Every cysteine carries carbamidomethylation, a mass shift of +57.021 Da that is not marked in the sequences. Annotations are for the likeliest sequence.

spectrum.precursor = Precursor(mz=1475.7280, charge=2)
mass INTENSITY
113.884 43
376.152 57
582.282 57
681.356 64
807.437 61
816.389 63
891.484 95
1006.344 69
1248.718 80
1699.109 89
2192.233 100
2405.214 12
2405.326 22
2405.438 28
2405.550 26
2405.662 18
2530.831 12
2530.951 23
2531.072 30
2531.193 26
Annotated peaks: 582.28 = y5; 681.36 = y6 +V; 891.48 = y8 +PI; 376.15 = PYD internal
Candidates: {"LYYSLEGAEEIIATPYDMPIVGYNTK": "tentative, 60%"}
Precursor neutral mass: 2949.441 Da

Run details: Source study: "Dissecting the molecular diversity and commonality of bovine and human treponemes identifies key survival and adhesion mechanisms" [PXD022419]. The sample: material: cell pellet. Proteolysis was carried out with trypsin. Instrument used: Q Exactive.